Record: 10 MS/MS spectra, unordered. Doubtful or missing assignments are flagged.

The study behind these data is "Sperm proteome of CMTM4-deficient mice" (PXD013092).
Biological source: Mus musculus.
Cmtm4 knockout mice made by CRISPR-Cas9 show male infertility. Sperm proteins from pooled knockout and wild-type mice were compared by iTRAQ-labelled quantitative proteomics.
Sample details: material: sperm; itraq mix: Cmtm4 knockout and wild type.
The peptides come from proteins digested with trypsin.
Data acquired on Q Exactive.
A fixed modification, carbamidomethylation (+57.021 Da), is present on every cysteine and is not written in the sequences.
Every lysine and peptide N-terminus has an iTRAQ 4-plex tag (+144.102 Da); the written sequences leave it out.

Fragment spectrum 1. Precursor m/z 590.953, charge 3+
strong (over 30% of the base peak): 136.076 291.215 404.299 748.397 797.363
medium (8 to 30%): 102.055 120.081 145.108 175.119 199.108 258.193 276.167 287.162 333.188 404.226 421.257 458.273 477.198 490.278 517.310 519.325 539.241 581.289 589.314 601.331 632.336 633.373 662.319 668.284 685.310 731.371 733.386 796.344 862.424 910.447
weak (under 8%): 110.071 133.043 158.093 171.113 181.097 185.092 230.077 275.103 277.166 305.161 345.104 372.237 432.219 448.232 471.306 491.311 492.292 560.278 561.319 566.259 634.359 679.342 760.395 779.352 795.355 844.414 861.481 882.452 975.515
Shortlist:
1. FSCEQLETDLAASR (confidence 99%)
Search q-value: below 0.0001
Labelled peaks:
y1 +R: 175.119
y3 +AS: 333.188
y4 +A: 404.226
y5 +L: 517.310
y6 +D: 632.336
y7 +T: 733.386
y8 +E: 862.424
y9 +L: 975.515
b3 +FSC: 539.241
b4 +E: 668.284
b5 +Q: 796.344
y1-NH3: 158.093
y8-H2O: 844.414
imm E: 102.055
imm F: 120.081
imm C(cam): 133.043
tag ion: 145.108

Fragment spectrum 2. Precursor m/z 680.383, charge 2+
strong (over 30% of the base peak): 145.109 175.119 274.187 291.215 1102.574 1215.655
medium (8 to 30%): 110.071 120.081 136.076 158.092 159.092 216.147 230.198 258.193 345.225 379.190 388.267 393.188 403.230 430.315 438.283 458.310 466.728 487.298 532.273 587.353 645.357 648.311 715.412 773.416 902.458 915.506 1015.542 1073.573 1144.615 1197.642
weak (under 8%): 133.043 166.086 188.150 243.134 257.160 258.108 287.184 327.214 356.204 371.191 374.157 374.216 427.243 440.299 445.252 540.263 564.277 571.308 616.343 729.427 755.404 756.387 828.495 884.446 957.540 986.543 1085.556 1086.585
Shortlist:
1. LSLEQLEEVR (confidence 99%)
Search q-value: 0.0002
Labelled peaks:
y1 +R: 175.119
y2 +V: 274.187
y3 +E: 403.230
y4 +E: 532.273
y5 +L: 645.357
y6 +Q: 773.416
y7 +E: 902.458
y8 +L: 1015.542
y9 +S: 1102.574
b1 +L: 258.193
b2 +S: 345.225
b3 +L: 458.310
b4 +E: 587.353
b5 +Q: 715.412
b6 +L: 828.495
b7 +E: 957.540
b8 +E: 1086.585
y1-NH3: 158.092
y2-NH3: 257.160
y6-H2O: 755.404
y6-NH3: 756.387
y7-H2O: 884.446
y9-NH3: 1085.556
b2-H2O: 327.214
b3-H2O: 440.299
a1: 230.198
a3: 430.315
internal LE: 243.134
internal EQ: 258.108
internal LEQ: 371.191
tag ion: 145.109

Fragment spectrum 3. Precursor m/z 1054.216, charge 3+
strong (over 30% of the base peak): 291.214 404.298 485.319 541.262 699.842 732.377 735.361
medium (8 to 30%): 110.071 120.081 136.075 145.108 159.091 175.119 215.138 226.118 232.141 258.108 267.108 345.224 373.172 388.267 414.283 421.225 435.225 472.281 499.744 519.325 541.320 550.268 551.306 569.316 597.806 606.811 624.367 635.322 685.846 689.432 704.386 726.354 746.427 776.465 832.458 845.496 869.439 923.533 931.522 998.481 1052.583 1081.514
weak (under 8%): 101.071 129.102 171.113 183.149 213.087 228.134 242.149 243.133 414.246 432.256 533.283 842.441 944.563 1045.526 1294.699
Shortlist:
1. SISHYHETLGEALQGVELEFSGLDIK (confidence 99%)
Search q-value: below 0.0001
Labelled peaks:
y1 +K: 291.214
y2 +I: 404.298
y3 +D: 519.325
y5 +GL: 689.432
y6 +S: 776.465
y7 +F: 923.533
y8 +E: 1052.583
y10 +EL: 1294.699
b1 +S: 232.141
b2 +I: 345.224
b3 +S: 432.256
b4 +H: 569.316
b5 +Y: 732.377
b6 +H: 869.439
b6 2+: 435.225
b7 +E: 998.481
b7 2+: 499.744
b8 2+ +T: 550.268
b9 2+ +L: 606.811
b10 2+ +G: 635.322
b11 2+ +E: 699.842
b12 2+ +A: 735.361
b3-H2O: 414.246
b4-H2O: 551.306
b8-H2O: 1081.514
b8-H2O 2+: 541.262
b9-H2O 2+: 597.806
b12-H2O 2+: 726.354
a4: 541.320
a5: 704.386
internal LG: 171.113
internal TL: 215.138
internal LQ: 242.149
internal EL: 243.133
internal GEA: 258.108
internal HE: 267.108
internal SGLD: 373.172
imm Q: 101.071
imm H: 110.071
imm F: 120.081
imm Y: 136.075
tag ion: 145.108

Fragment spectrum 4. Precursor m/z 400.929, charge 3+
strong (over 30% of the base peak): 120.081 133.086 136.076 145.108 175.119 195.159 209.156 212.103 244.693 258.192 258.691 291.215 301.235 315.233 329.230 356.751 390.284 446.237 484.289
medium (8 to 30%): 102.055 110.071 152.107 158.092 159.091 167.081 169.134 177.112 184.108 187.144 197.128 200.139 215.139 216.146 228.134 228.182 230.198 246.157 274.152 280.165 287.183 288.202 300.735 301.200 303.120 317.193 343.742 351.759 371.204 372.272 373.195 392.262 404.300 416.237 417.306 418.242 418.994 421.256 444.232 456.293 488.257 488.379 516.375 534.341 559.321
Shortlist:
1. KVLFHLR (confidence 55%)
Labelled peaks:
y1 +R: 175.119
y2 +L: 288.202
b1 +K: 417.306
b1 2+: 209.156
b2 +V: 516.375
b2 2+: 258.691
b3 2+ +L: 315.233
y1-NH3: 158.092
a2: 488.379
imm H: 110.071
imm F: 120.081
tag ion: 145.108

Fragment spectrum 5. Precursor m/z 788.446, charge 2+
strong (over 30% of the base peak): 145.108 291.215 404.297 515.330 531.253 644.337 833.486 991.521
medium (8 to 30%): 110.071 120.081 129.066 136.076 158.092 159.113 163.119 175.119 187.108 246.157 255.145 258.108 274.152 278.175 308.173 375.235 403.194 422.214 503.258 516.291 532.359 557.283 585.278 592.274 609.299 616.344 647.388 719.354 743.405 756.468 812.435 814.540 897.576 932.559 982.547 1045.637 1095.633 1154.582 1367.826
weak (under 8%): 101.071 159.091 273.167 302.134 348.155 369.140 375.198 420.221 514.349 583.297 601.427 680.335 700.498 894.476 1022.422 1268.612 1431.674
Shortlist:
1. EEQLVSVDQLK (confidence 99%)
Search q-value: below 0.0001
Labelled peaks:
y1 +K: 291.215
y2 +L: 404.297
y3 +Q: 532.359
y4 +D: 647.388
y6 +SV: 833.486
y7 +V: 932.559
y8 +L: 1045.637
b1 +E: 274.152
b2 +E: 403.194
b3 +Q: 531.253
b4 +L: 644.337
b5 +V: 743.405
y3-H2O: 514.349
y3-NH3: 515.330
b6-H2O: 812.435
b9-H2O: 1154.582
a1: 246.157
a2: 375.198
a3: 503.258
a4: 616.344
internal VS-CO: 159.113
internal VS: 187.108
internal EQ: 258.108
internal SVD: 302.134
imm Q: 101.071
tag ion: 145.108

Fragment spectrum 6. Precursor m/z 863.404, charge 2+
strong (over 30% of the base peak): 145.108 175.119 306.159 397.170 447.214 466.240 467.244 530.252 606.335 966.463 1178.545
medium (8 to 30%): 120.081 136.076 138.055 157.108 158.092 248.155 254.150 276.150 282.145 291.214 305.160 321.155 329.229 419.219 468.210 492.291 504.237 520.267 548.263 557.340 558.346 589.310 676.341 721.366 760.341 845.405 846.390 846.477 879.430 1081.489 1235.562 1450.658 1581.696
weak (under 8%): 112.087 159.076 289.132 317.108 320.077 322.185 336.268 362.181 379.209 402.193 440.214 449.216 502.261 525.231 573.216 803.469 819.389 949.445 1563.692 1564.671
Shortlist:
1. MGNTPDSASDNLGFR (confidence 99%)
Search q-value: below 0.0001
Labelled peaks:
y1 +R: 175.119
y2 +F: 322.185
y3 +G: 379.209
y4 +L: 492.291
y5 +N: 606.335
y6 +D: 721.366
y8 +AS: 879.430
y9 +S: 966.463
y10 +D: 1081.489
y11 +P: 1178.545
y14 +GNT: 1450.658
b1 +M: 276.150
b3 +GN: 447.214
b4 +T: 548.263
b6 +PD: 760.341
y1-H2O: 157.108
y1-NH3: 158.092
y2-NH3: 305.160
y3-NH3: 362.181
y5-NH3: 589.310
y9-NH3: 949.445
b4-H2O: 530.252
a1: 248.155
a3: 419.219
a4: 520.267
internal SA: 159.076
internal SDN: 317.108
internal PDSASD: 573.216
imm R-NH3: 112.087
imm F: 120.081
tag ion: 145.108

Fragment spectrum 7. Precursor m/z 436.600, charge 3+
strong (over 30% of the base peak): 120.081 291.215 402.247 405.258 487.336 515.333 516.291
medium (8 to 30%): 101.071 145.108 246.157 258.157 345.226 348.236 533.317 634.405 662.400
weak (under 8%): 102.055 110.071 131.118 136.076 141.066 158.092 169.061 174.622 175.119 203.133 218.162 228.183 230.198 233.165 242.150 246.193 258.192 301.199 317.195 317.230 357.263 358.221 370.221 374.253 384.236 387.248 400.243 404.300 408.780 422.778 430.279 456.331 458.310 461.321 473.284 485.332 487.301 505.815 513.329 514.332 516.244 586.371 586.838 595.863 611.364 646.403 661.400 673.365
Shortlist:
1. TVGLFLQGGK (confidence 99%)
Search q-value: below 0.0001
Labelled peaks:
y1 +K: 291.215
y2 +G: 348.236
y2 2+: 174.622
y3 +G: 405.258
y3 2+: 203.133
y4 +Q: 533.317
y5 +L: 646.403
b1 +T: 246.157
b2 +V: 345.226
b3 +G: 402.247
b4 +L: 515.333
b5 +F: 662.400
y3-H2O: 387.248
y4-NH3: 516.291
b3-H2O: 384.236
a1: 218.162
a2: 317.230
a3: 374.253
a4: 487.336
a5: 634.405
internal LQ: 242.150
imm Q: 101.071
imm F: 120.081
tag ion: 145.108

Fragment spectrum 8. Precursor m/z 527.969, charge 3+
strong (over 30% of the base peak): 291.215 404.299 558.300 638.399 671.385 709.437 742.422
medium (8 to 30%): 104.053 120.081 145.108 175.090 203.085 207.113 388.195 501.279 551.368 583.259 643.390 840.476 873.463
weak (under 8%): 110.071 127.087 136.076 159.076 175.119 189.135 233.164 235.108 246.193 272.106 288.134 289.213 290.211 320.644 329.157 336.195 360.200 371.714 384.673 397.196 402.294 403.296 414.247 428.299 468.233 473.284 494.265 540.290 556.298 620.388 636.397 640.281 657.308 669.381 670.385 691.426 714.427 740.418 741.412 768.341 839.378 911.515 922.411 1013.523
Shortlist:
1. GGELGLAMASFLK (confidence 99%)
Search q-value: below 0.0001
Labelled peaks:
y1 +K: 291.215
y2 +L: 404.299
y3 +F: 551.368
y4 +S: 638.399
y5 +A: 709.437
y6 +M: 840.476
y7 +A: 911.515
b3 +GGE: 388.195
b4 +L: 501.279
b5 +G: 558.300
b6 +L: 671.385
b7 +A: 742.422
b8 +M: 873.463
y4-H2O: 620.388
y5-H2O: 691.426
b5-H2O: 540.290
b10-H2O: 1013.523
a3: 360.200
a4: 473.284
a6: 643.390
a7: 714.427
internal AS: 159.076
internal AM-CO: 175.090
internal AM: 203.085
internal SF-CO: 207.113
internal SF: 235.108
imm M: 104.053
imm F: 120.081
tag ion: 145.108

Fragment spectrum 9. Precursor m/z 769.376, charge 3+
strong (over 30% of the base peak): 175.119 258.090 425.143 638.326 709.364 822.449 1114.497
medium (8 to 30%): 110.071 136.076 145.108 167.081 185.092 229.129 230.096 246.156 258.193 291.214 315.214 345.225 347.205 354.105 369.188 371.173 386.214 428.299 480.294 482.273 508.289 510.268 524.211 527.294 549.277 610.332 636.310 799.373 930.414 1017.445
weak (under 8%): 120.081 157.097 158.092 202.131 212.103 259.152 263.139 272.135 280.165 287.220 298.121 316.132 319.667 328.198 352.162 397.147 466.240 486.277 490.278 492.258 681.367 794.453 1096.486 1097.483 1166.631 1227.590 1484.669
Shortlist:
1. TTYQALPCLPSMYSYPNR (confidence 99%)
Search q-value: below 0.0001
Labelled peaks:
y1 +R: 175.119
y3 +PN: 386.214
y4 +Y: 549.277
y5 +S: 636.310
y6 +Y: 799.373
y7 +M: 930.414
y8 +S: 1017.445
y9 +P: 1114.497
y10 +L: 1227.590
y12 +PC: 1484.669
b1 +T: 246.156
b2 +T: 347.205
b3 +Y: 510.268
b4 +Q: 638.326
b5 +A: 709.364
b6 +L: 822.449
y1-NH3: 158.092
y2-NH3: 272.135
y3-NH3: 369.188
y9-H2O: 1096.486
b3-H2O: 492.258
a3: 482.273
a4: 610.332
a5: 681.367
a6: 794.453
internal PS-CO: 157.097
internal PS-H2O: 167.081
internal PS: 185.092
internal PN: 212.103
internal PC-CO: 230.096
internal PC: 258.090
internal PSM-H2O: 298.121
internal PSM: 316.132
internal LPC: 371.173
imm Y: 136.076
tag ion: 145.108
y9-H2O iso1: 1097.483

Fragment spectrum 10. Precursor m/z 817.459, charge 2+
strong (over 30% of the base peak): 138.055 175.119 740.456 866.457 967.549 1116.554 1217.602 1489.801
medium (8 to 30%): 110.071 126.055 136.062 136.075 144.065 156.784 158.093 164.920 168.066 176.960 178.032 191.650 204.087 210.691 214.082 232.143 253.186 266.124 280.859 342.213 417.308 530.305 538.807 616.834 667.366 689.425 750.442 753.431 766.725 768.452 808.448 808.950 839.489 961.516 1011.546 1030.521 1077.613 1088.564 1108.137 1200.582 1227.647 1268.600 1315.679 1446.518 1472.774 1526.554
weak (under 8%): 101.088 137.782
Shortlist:
1. KTSYAQHQQVR (confidence 90%)
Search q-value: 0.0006
Labelled peaks:
y1 +R: 175.119
y4 +QQV: 530.305
y5 +H: 667.366
y7 +AQ: 866.457
y9 +SY: 1116.554
y10 +T: 1217.602
b1 +K: 417.308
b4 +TSY: 768.452
b5 +A: 839.489
b6 +Q: 967.549
b8 2+ +HQ: 616.834
y1-NH3: 158.093
y10-NH3: 1200.582
b4-H2O: 750.442
a4: 740.456
prec-H2O 2+: 808.448
prec-NH3 2+: 808.950
internal QH: 266.124
imm H: 110.071
imm Y: 136.075